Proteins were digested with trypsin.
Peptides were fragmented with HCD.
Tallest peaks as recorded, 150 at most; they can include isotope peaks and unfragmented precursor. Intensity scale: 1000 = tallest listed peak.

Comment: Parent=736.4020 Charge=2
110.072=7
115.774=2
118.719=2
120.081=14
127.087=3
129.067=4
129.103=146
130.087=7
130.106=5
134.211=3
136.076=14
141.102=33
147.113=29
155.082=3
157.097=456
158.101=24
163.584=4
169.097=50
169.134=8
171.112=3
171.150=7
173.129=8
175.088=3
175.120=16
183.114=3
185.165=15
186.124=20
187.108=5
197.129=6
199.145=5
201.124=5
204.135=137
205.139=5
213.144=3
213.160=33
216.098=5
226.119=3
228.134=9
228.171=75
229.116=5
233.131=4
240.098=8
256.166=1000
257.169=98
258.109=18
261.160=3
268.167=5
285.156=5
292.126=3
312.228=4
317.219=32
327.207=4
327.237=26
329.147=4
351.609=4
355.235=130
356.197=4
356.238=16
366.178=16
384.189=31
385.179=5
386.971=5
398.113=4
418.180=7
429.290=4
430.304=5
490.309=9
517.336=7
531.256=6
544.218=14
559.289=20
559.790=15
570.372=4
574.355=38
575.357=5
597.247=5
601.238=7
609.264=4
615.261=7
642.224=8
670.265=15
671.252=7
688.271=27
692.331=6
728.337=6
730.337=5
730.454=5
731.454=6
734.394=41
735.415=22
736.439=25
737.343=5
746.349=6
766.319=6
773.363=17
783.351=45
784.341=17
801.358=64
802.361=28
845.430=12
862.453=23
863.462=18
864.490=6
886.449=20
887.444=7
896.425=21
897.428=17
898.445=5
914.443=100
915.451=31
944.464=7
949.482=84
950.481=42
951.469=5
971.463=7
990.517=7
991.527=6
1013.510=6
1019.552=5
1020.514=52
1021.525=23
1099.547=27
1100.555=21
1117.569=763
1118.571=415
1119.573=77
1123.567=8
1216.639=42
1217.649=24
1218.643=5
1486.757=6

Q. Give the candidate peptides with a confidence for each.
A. [Carbamyl]-LVVPASQC[Carbamidomethyl]GSLIGK
Estimated confidence: 99%

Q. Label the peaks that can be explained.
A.
m/z 129.103: a1
m/z 130.087: y1-NH3
m/z 130.106: a1 isotope
m/z 141.102: internal PA-CO
m/z 147.113: y1
m/z 157.097: b1
m/z 158.101: b1 isotope
m/z 169.097: internal PA
m/z 169.134: internal VP-CO
m/z 171.112: internal IG
m/z 171.150: internal VV-CO
m/z 173.129: internal SL-CO
m/z 183.114: internal SL-H2O
m/z 186.124: y2-H2O
m/z 187.108: y2-NH3
m/z 197.129: internal VP
m/z 199.145: internal VV
m/z 201.124: internal SL
m/z 204.135: y2
m/z 205.139: y2 isotope
m/z 216.098: internal SQ
m/z 228.171: a2
m/z 256.166: b2
m/z 257.169: b2 isotope
m/z 268.167: internal VPA
m/z 317.219: y3
m/z 327.237: a3
m/z 355.235: b3
m/z 356.238: b3 isotope
m/z 384.189: internal PASQ
m/z 418.180: internal C[Carbamidomethyl]GSL
m/z 430.304: y4
m/z 517.336: y5
m/z 544.218: internal PASQC[Carbamidomethyl]
m/z 559.289: y11^2
m/z 559.790: y11^2 isotope
m/z 574.355: y6
m/z 575.357: y6 isotope
m/z 601.238: internal PASQC[Carbamidomethyl]G
m/z 734.394: y7
m/z 862.453: y8
m/z 863.462: y8 isotope
m/z 898.445: b8
m/z 949.482: y9
m/z 950.481: y9 isotope
m/z 1020.514: y10
m/z 1021.525: y10 isotope
m/z 1117.569: y11
m/z 1118.571: y11 isotope
m/z 1119.573: y11 2nd isotope
m/z 1216.639: y12
m/z 1217.649: y12 isotope
m/z 1218.643: y12 2nd isotope